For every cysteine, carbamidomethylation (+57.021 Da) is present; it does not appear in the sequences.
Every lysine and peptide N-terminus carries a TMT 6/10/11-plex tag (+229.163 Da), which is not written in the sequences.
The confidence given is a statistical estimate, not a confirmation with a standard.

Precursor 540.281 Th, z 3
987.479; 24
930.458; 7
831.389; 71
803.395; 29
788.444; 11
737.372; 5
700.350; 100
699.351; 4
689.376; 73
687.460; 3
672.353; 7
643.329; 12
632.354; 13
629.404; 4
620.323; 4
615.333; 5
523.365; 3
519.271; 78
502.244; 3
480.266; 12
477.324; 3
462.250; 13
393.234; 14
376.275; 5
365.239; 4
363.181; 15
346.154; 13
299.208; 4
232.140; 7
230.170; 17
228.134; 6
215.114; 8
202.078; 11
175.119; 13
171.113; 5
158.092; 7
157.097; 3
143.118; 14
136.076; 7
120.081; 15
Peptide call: YSYGMVGLGVMGR - 0.99
Modifications: only the fixed ones; Theoretical neutral mass: 1617.8210 Da; Bond coverage: 12 of 12; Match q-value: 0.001; Measured neutral mass: 1617.821 Da; Order not shown by the fragments: none
Fragment matches: {"b4": 700.350, "y5": 519.271, "y7": 689.376, "b5": 831.389, "a5": 803.395, "b7": 987.479, "cleaved tag": 230.170, "y3": 363.181, "int. GL-CO": 143.118, "b1": 393.234, "y6": 632.354, "y1": 175.119, "y4": 462.250, "y3-NH3": 346.154, "b3": 643.329, "b2": 480.266, "y8": 788.444, "y2-NH3": 215.114, "b6": 930.458, "y7-NH3": 672.353, "y1-NH3": 158.092, "y2": 232.140, "Imm-Y": 136.076, "int. GLG": 228.134, "a3": 615.333, "int. GL": 171.113, "a1": 365.239, "int. VG": 157.097, "y5-NH3": 502.244}

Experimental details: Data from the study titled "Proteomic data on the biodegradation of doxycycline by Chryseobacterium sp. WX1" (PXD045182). Organism: Chryseobacterium sp. P567. The sample: strain: WX1; material: cells; time: 24 h; medium: doxycycline degradation medium. The protein sample was treated with trypsin for digestion. Spectra were acquired by HCD fragmentation; the instrument was Orbitrap Exploris 480.